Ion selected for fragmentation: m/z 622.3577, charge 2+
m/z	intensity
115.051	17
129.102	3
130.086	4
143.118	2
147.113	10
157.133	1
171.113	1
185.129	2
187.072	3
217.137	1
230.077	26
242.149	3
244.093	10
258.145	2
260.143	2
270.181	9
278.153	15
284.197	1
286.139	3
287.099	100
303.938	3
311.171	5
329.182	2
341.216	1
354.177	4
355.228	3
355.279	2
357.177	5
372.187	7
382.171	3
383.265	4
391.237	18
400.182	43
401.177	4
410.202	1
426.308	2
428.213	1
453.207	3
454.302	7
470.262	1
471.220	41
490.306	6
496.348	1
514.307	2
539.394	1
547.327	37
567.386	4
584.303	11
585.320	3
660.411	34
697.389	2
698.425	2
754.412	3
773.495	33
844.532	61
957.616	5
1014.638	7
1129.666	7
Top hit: [Carbamyl]-ADGLAILGVLMK
Assignment confidence: good, 90%
Molecular formula: C55H98N14O16S | Backbone bonds with an ion: 11 of 11 | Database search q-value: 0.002 | Neutral mass: 1242.701 Da | Stretches of unproven order: none
Explained peaks: 115.051 b1, 129.102 y1-H2O, 130.086 y1-NH3, 143.118 int GL-CO, 147.113 y1, 157.133 int LA-CO, 171.113 int GL, 185.129 int LA, 230.077 b2, 242.149 int GLA, 260.143 y2-H2O, 270.181 int LGV, 278.153 y2, 284.197 int ILG, 286.139 int DGL, 287.099 b3, 357.177 int DGLA, 372.187 a4, 382.171 b4-H2O, 383.265 int ILGV, 391.237 y3, 400.182 b4, 453.207 b5-H2O, 471.220 b5, 490.306 y4, 547.327 y5, 584.303 b6, 660.411 y6, 697.389 b7, 754.412 b8, 773.495 y7, 844.532 y8, 957.616 y9, 1014.638 y10, 1129.666 y11

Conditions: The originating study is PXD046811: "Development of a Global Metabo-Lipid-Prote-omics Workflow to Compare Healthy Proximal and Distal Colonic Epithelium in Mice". Material from Mus musculus was analysed. Recorded for this sample: genotype: wild type; health: healthy. Protease used: trypsin. Tandem mass spectra were obtained on Q Exactive HF-X by means of HCD fragmentation.